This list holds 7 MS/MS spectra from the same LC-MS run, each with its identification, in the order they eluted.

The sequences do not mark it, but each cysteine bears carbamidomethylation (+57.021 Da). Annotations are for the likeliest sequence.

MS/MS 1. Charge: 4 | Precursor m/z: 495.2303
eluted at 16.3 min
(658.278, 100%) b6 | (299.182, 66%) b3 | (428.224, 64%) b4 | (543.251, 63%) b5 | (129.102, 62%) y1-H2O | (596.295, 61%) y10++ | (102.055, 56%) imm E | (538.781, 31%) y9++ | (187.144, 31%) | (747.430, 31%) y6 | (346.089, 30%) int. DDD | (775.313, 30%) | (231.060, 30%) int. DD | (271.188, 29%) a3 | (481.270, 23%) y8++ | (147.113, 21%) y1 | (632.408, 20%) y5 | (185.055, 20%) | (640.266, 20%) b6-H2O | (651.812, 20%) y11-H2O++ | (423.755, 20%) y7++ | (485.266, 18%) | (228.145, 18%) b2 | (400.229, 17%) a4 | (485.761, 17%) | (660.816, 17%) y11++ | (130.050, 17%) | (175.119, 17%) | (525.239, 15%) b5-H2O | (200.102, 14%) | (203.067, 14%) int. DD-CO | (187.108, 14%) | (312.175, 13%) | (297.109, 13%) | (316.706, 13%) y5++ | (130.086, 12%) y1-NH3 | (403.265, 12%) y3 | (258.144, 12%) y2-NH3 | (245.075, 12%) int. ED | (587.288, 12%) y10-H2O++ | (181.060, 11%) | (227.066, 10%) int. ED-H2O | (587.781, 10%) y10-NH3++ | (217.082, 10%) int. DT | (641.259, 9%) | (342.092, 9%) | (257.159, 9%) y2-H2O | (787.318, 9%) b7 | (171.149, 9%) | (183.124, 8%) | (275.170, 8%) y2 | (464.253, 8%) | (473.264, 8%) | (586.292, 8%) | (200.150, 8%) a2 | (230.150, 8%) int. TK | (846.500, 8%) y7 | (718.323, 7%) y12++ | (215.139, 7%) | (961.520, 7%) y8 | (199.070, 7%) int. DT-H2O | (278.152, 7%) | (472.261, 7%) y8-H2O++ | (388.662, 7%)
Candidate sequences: {"RAAEDDEDDDVDTKKQK": "99%"}
Bonds covered: 14 of 16 | Organism: Homo sapiens | Residues whose order the peaks leave open: R1-A2, T13-K14

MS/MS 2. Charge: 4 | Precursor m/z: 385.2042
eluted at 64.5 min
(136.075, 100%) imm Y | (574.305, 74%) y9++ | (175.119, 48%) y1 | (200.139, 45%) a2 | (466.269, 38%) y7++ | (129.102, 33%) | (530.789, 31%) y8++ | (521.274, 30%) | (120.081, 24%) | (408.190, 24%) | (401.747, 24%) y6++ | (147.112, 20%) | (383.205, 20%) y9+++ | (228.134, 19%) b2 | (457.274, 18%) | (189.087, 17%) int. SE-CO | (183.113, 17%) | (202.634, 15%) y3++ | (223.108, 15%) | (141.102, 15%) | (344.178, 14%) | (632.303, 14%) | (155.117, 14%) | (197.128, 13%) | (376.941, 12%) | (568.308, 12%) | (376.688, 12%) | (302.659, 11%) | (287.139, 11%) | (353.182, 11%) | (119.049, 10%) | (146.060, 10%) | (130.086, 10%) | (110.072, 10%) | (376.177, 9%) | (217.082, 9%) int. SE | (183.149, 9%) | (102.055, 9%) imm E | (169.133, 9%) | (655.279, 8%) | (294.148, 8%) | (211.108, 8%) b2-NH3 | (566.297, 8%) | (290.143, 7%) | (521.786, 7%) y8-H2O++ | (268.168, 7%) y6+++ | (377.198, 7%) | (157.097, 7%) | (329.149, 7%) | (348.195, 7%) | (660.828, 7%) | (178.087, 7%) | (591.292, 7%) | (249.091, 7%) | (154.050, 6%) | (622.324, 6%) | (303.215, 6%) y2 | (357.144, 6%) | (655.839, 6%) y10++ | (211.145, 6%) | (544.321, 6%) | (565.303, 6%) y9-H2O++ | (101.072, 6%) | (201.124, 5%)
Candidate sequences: {"NIYSEELRETKR": "99%"}
Bonds covered: 8 of 11 | Organism: Homo sapiens | Residues whose order the peaks leave open: N1-I2, L7-E9

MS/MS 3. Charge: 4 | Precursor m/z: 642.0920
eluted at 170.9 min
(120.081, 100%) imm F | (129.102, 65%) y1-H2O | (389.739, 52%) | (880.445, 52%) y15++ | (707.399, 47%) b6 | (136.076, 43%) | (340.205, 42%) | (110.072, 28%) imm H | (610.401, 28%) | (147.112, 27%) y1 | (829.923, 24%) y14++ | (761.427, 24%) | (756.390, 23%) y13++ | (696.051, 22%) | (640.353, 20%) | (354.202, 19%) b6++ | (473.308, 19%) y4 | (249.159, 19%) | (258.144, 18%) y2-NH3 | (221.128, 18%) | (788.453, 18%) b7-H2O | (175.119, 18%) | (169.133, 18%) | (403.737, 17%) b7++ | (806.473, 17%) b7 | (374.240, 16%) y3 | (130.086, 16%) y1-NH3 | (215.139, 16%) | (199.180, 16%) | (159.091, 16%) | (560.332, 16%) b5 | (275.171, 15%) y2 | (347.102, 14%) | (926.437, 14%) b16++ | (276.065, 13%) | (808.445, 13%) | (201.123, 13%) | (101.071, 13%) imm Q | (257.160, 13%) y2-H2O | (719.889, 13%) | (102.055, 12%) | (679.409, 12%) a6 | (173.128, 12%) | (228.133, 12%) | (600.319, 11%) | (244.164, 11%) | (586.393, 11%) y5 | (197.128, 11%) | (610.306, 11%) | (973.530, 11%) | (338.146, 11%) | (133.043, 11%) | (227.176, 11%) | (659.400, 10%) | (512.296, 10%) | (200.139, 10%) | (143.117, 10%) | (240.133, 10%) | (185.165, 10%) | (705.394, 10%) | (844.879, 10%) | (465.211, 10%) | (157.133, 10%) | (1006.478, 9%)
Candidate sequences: {"KRGFAFVTFDDHDTVDKIVVQK": "99%"}
Bonds covered: 11 of 21 | Organism: Homo sapiens | Residues whose order the peaks leave open: K1-A5, D10-D16

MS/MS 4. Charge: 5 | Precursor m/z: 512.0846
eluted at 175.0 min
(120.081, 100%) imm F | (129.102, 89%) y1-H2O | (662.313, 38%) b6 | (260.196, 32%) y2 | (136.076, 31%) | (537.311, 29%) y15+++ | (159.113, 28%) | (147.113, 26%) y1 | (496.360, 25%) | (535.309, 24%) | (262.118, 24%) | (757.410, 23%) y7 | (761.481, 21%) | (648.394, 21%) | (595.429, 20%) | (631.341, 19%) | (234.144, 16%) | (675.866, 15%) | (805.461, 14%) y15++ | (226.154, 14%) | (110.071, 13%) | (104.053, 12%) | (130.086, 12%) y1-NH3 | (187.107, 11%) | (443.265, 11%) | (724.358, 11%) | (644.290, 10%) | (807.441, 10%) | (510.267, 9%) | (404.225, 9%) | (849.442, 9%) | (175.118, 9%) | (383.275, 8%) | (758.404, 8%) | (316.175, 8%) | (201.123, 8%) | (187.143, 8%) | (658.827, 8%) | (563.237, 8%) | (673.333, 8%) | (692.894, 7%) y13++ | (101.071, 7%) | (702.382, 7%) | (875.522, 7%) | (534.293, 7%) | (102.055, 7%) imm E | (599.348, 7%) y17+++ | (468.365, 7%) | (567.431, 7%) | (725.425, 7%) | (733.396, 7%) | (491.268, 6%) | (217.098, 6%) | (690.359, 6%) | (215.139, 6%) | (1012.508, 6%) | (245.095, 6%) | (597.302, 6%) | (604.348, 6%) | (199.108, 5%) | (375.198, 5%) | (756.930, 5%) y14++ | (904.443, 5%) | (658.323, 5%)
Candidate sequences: {"VKGDFDVSVPKVEGTLKGPEVDLK": "90%"}
Bonds covered: 8 of 23 | Organism: Homo sapiens | Residues whose order the peaks leave open: V1-D6, S8-V9, V12-K17, G18-D22

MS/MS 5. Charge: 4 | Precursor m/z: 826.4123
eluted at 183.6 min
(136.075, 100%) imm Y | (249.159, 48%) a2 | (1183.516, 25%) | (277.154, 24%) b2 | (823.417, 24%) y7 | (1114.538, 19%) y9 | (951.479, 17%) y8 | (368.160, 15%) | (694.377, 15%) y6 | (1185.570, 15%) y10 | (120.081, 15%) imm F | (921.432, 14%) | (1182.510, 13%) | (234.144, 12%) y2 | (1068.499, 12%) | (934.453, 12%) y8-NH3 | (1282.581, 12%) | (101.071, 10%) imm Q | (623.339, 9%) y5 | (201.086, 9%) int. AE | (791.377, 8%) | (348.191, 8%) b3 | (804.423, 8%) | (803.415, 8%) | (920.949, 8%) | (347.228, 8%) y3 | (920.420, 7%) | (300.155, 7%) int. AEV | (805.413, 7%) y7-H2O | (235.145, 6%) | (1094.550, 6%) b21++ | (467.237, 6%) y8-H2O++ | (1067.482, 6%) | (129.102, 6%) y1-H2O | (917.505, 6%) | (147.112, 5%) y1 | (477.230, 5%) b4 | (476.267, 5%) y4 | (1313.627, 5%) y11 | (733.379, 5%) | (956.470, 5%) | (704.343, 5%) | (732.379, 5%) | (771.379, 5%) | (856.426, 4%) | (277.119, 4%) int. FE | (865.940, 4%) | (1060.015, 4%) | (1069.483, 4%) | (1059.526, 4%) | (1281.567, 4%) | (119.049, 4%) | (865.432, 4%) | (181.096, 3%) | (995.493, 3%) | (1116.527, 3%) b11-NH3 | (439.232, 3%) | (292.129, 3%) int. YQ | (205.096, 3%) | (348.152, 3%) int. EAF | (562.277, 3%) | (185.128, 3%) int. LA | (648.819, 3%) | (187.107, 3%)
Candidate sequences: {"YLAEVAAGDDKKGIVDQSQQAYQEAFEISK as its M+1 isotope": "90%"}
Bonds covered: 14 of 29 | Organism: Homo sapiens | Residues whose order the peaks leave open: Y1-L2, V5-Q19

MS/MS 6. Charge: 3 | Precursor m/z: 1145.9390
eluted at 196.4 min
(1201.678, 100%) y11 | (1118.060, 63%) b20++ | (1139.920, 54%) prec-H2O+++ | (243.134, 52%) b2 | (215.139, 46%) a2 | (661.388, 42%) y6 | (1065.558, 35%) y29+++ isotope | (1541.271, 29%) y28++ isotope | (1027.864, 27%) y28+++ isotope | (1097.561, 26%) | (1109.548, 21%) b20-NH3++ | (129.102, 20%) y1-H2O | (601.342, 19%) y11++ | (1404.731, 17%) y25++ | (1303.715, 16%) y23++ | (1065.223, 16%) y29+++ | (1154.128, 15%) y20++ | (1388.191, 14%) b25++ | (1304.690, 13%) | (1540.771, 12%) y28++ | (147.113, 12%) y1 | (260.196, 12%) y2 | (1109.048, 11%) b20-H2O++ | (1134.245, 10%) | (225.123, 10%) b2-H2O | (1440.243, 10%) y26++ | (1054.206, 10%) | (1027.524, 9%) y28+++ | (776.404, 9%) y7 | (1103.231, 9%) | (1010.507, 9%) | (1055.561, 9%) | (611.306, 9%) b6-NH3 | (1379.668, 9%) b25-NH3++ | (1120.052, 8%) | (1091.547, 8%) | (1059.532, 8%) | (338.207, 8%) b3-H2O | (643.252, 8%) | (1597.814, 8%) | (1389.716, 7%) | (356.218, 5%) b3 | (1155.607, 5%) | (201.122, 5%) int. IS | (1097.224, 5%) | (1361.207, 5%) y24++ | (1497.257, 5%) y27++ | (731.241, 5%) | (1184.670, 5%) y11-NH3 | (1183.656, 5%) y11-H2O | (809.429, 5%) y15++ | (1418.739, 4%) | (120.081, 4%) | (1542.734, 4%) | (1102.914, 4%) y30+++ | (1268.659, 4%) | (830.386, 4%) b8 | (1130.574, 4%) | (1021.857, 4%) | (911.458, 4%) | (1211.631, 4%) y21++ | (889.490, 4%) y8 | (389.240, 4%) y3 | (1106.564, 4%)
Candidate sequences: {"ELISNASDALDKIRYESLTDPSKLDSGKELK": "99%"}
Bonds covered: 18 of 30 | Residues whose order the peaks leave open: A9-L10, K12-E16, S17-D20, P21-K23, S26-K28

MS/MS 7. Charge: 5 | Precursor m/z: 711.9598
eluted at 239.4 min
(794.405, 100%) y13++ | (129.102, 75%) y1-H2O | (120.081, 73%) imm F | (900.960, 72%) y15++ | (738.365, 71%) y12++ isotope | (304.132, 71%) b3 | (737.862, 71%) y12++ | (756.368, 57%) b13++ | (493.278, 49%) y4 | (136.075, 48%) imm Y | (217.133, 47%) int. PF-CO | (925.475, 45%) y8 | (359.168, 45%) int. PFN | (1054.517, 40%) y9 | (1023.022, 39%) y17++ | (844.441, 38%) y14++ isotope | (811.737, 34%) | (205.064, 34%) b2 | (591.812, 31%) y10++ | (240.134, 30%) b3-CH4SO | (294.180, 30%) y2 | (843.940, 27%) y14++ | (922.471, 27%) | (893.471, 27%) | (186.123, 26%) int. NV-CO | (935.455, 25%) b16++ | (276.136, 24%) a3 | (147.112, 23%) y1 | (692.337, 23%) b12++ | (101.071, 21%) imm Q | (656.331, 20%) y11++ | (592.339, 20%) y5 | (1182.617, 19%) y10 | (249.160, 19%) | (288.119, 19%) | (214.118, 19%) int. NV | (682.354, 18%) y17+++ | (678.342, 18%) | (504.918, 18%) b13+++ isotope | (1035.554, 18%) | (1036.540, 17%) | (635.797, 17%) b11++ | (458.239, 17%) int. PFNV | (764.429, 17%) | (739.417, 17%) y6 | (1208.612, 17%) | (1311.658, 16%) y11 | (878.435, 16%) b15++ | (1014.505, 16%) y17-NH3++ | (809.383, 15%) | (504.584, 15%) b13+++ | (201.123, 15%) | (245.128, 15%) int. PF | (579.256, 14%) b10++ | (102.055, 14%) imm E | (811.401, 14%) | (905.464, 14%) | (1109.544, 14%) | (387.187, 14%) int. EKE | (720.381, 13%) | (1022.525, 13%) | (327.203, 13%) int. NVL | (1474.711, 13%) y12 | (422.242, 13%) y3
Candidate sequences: {"M[+15.9949]GVVECAKHELLQPFNVLYEKEGEFVAQFK": "99%"}
Bonds covered: 20 of 29 | Organism: Homo sapiens | Residues whose order the peaks leave open: M1-G2, V4-E10, P14-F15, G23-E24

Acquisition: organism=Homo sapiens. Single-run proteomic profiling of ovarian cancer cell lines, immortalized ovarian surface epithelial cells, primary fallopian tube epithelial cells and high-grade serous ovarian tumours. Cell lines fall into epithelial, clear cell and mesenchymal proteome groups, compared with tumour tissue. Recorded for this sample: material: cell line; strain: OVCA433. Protease used: trypsin. Tandem mass spectra were obtained by HCD.